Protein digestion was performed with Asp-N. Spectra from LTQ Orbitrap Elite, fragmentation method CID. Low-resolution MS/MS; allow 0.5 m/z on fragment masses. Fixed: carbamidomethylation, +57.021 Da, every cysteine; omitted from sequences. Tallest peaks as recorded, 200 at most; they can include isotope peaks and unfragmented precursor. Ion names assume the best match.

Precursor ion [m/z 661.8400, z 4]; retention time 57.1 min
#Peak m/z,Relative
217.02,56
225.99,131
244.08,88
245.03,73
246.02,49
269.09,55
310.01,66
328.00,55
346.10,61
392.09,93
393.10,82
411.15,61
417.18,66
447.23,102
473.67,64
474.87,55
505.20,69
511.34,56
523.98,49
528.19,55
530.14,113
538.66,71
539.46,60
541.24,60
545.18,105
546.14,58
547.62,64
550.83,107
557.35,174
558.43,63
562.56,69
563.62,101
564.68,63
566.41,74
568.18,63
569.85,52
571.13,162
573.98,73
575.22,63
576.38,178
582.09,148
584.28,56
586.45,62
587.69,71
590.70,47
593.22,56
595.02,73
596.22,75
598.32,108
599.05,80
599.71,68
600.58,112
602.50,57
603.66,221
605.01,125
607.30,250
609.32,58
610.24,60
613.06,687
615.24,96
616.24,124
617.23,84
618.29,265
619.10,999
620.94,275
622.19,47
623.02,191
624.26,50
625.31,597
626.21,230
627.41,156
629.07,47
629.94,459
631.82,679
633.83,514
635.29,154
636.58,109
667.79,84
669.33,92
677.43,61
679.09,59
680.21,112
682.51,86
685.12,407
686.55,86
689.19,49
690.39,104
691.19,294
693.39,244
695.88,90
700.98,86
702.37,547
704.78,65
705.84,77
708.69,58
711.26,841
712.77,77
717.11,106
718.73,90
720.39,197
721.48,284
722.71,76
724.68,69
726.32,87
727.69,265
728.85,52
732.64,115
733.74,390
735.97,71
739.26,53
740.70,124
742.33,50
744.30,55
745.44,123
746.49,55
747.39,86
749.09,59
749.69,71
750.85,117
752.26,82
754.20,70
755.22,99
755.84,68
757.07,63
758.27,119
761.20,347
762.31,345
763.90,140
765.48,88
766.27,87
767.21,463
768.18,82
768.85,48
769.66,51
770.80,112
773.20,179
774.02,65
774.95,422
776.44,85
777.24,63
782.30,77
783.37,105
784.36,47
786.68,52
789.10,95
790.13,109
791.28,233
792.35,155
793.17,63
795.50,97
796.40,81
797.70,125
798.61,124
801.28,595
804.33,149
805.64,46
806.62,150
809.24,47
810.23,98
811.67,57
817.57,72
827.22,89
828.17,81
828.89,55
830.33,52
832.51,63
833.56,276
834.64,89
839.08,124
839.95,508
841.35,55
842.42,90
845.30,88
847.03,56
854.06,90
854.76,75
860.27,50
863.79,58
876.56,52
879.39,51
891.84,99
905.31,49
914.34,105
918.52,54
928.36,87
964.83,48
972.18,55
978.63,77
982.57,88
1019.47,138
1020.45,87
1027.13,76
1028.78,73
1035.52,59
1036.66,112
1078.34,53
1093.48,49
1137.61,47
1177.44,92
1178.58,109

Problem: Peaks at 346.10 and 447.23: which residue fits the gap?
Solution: That is a gap of 101.13, so it matches threonine (T) (residue mass 101.05).

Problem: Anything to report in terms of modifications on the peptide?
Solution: Yes. On the peptide: acetylation on the N-terminus.

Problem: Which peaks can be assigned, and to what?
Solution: 244.08 y2 +PK; 686.55 y6; 631.82 y10²⁺; 711.26 y12²⁺ +SA; 774.95 y13²⁺ +K; 854.06 y15²⁺ +GT; 619.10 y16³⁺ +F; 733.74 y19³⁺ +KSE; 767.21 y20³⁺ +T; 217.02 b2 +(ac)-SS; 346.10 b3 +E; 447.23 b4 +T; 791.28 b7 +KSE; 613.06 b11²⁺; 801.28 b21³⁺

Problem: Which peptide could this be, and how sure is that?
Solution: (ac)-SSETKSEFGTKSAWLYNRTGKPK
Probability correct: 99%

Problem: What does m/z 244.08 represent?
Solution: The signal at m/z 244.08 is annotated y2: the last 2 residues (PK), charge 1+.